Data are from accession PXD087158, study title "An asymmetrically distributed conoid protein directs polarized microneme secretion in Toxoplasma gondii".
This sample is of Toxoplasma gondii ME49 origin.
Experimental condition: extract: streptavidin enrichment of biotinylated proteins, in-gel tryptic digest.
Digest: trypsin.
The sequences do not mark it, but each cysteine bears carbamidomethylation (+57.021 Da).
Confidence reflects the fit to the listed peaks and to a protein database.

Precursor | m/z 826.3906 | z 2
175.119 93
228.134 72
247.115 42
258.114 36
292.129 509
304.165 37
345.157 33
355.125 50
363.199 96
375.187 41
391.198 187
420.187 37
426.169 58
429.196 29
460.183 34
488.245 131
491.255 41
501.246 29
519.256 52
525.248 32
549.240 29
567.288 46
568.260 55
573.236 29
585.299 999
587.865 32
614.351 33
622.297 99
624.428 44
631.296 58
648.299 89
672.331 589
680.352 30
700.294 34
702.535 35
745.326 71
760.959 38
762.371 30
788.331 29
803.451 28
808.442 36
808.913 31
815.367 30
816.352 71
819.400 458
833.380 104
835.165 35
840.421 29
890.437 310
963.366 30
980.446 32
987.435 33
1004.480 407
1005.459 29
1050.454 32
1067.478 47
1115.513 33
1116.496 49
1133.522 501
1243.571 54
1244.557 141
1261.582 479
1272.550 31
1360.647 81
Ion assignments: y1 +R = 175.119; y2 +E = 304.165; y4 +PS = 488.245; y5 +P = 585.299; y6 +S = 672.331; y7 +F = 819.400; y8 +A = 890.437; y9 +N = 1004.480; y10 +E = 1133.522; y11^2 +Q = 631.296; y12 +V = 1360.647; b3 +SGF = 292.129; b4 +V = 391.198; b5 +Q = 519.256; b6 +E = 648.299; b8 +NA = 833.380; b9 +F = 980.446; b10 +S = 1067.478; b12 +PP = 1261.582; y5-18 = 567.288; y10-18 = 1115.513; y10-17 = 1116.496; b5-18 = 501.246; b8-18 = 815.367; b8-17 = 816.352; b10-17 = 1050.454; b12-18 = 1243.571; b12-17 = 1244.557; VQ internal = 228.134; NAFS internal = 420.187
Candidate: SGFVQENAFSPPSER
Match confidence: very high, 99%
Modifications: none; Precursor mass error: +1.7 ppm; Share of listed intensity explained: 81%; Backbone bonds with an ion: 12 of 14; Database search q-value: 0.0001; Order not shown by the fragments: S1-F3